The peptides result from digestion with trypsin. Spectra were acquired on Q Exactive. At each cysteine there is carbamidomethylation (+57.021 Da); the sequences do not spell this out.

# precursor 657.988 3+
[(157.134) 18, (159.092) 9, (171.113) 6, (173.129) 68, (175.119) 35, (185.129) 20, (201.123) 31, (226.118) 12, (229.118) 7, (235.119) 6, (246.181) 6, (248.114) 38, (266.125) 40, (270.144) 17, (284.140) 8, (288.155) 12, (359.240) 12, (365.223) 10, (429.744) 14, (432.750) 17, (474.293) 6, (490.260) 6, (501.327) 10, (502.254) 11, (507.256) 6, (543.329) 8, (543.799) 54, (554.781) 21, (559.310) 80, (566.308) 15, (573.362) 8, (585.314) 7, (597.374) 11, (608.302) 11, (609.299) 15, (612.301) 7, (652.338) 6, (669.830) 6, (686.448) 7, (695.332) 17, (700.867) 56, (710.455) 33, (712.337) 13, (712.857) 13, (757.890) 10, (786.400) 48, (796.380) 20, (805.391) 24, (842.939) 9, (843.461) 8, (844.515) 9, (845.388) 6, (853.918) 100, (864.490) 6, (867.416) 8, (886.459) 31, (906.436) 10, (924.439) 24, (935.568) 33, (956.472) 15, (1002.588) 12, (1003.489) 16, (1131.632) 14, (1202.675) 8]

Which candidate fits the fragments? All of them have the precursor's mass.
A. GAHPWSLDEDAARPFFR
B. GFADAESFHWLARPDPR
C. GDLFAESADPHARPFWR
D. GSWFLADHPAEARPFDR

GAHPWSLDEDAARPFFR, listed as A. Ion matches (b and y): 10 for A, 1 for B, 1 for C and 1 for D.

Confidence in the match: 99%
Marked peaks:
- 175.119: y1
- 566.308: y4
- 864.490: y7
- 432.750: y7++
- 490.260: y8++
- 554.781: y9++
- 612.301: y10++
- 805.391: y13++
- 853.918: y14++
- 266.125: b3
- 796.380: y13-H2O++
- 248.114: b3-H2O
- 159.092: immonium W
Likely interfering peptide: RLEVVLPAGLGATSTSSASR/3 at m/z 658.03, with y5 507.256, b5 597.374, y6 608.302, y7 695.332, b6 710.455, y9 867.416, y10 924.439, b9 935.568